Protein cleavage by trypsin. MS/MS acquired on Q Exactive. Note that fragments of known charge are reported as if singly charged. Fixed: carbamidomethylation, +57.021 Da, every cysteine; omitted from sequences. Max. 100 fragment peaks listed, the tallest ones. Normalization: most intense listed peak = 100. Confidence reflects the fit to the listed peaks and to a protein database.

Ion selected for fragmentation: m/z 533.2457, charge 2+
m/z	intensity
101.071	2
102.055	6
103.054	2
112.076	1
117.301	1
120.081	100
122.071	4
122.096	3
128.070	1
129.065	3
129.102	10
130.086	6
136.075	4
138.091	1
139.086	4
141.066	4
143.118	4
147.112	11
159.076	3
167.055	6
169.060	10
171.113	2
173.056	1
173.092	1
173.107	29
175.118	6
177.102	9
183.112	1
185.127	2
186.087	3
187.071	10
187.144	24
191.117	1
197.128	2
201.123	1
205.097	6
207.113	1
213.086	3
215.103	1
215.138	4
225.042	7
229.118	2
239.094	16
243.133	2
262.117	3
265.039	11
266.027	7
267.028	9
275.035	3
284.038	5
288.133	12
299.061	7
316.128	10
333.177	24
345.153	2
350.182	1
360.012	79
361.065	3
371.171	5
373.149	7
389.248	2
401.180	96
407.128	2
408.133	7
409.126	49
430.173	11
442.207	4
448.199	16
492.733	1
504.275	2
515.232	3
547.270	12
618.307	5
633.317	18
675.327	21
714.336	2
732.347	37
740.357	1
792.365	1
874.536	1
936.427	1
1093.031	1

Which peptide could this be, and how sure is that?
EGFGGAVDGEK
Confidence in the match: 99%

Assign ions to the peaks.
a1+ at 102.055, imm. F at 120.081, y1-H2O+ at 129.102, y1-NH3+ at 130.086, y1+ at 147.112, a2+ at 159.076, b2-H2O+ at 169.060, int(GGA) at 186.087, b2+ at 187.071, int(GFG) at 262.117, b3-H2O+ at 316.128, y3+ at 333.177, b4-H2O+ at 373.149, b5-H2O+ at 430.173, y4+ at 448.199, y5+ at 547.270, y6+ at 618.307, y7+ at 675.327, y8-H2O+ at 714.336, y8+ at 732.347, y10+ at 936.427

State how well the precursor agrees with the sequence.
Using the theoretical m/z of 533.2460, one obtains an error of -0.6 ppm.